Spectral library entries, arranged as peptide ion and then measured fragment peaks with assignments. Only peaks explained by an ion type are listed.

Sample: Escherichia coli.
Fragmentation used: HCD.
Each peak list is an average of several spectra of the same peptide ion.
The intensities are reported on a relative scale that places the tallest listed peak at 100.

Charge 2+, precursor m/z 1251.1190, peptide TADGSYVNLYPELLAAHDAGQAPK
peak_mz:244.166, int:8, annotation:y2+
peak_mz:571.323, int:9, annotation:y6+
peak_mz:577.224, int:10, annotation:b6-H2O+
peak_mz:595.240, int:6, annotation:b6+
peak_mz:676.291, int:6, annotation:b7-H2O+
peak_mz:686.348, int:7, annotation:y7+
peak_mz:808.346, int:5, annotation:b8+
peak_mz:823.406, int:12, annotation:y8+
peak_mz:894.443, int:11, annotation:y9+
peak_mz:903.420, int:9, annotation:b9-H2O+
peak_mz:921.430, int:16, annotation:b9+
peak_mz:965.480, int:14, annotation:y10+
peak_mz:1066.482, int:7, annotation:b10-H2O+
peak_mz:1078.566, int:9, annotation:y11+
peak_mz:1400.719, int:5, annotation:y14-NH3+
peak_mz:1417.746, int:100, annotation:y14+
peak_mz:1580.809, int:34, annotation:y15+
peak_mz:1693.892, int:9, annotation:y16+
peak_mz:1807.939, int:15, annotation:y17+
How sure: confident, 99%

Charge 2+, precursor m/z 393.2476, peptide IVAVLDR
peak_mz:112.088, int:2, annotation:imm R-NH3
peak_mz:158.093, int:4, annotation:y1-NH3+
peak_mz:175.120, int:36, annotation:y1+
peak_mz:185.165, int:62, annotation:a2+
peak_mz:201.124, int:3, annotation:int. LD-CO
peak_mz:213.160, int:19, annotation:b2+
peak_mz:229.119, int:3, annotation:int. LD
peak_mz:270.182, int:2, annotation:int. VAV
peak_mz:273.120, int:6, annotation:y2-NH3+
peak_mz:284.198, int:5, annotation:b3+
peak_mz:290.147, int:3, annotation:y2+
peak_mz:386.204, int:7, annotation:y3-NH3+
peak_mz:403.231, int:9, annotation:y3+
peak_mz:502.300, int:11, annotation:y4+
peak_mz:556.310, int:2, annotation:y5-NH3+
peak_mz:573.337, int:100, annotation:y5+
peak_mz:672.406, int:18, annotation:y6+
How sure: confident, 99%

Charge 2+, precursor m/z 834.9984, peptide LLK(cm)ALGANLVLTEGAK
peak_mz:129.103, int:29, annotation:y1-H2O+
peak_mz:147.113, int:18, annotation:y1+
peak_mz:199.181, int:27, annotation:a2+
peak_mz:200.139, int:10, annotation:y2-H2O+
peak_mz:227.175, int:9, annotation:b2+
peak_mz:275.172, int:29, annotation:y3+
peak_mz:395.265, int:11, annotation:b3-H2O+
peak_mz:398.240, int:43, annotation:int. ANLV
peak_mz:404.215, int:17, annotation:y4+
peak_mz:466.302, int:19, annotation:b4-H2O+
peak_mz:505.262, int:35, annotation:y5+
peak_mz:618.347, int:37, annotation:y6+
peak_mz:717.416, int:18, annotation:y7+
peak_mz:830.502, int:12, annotation:y8+
peak_mz:944.545, int:19, annotation:y9+
peak_mz:1015.580, int:21, annotation:y10+
peak_mz:1072.602, int:100, annotation:y11+
peak_mz:1185.686, int:74, annotation:y12+
peak_mz:1256.724, int:81, annotation:y13+
peak_mz:1442.822, int:10, annotation:y14+
How sure: confident, 99%

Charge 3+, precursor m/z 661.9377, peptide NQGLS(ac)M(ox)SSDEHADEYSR
peak_mz:175.119, int:27, annotation:y1+
peak_mz:226.083, int:45, annotation:b2-NH3+
peak_mz:243.109, int:73, annotation:b2+
peak_mz:283.104, int:21, annotation:b3-NH3+
peak_mz:300.131, int:47, annotation:b3+
peak_mz:425.216, int:11, annotation:y3+
peak_mz:439.194, int:23, annotation:y7++
peak_mz:494.712, int:14, annotation:y8-H2O++
peak_mz:503.717, int:16, annotation:y8++
peak_mz:554.254, int:24, annotation:y4+
peak_mz:639.255, int:100, annotation:y11-H2O++
peak_mz:648.260, int:38, annotation:y11++
peak_mz:669.284, int:31, annotation:y5+
peak_mz:740.322, int:47, annotation:y6+
peak_mz:877.377, int:21, annotation:y7+
peak_mz:1006.426, int:16, annotation:y8+
peak_mz:1277.514, int:18, annotation:y11-H2O+
peak_mz:1295.513, int:29, annotation:y11+
How sure: confident, 99%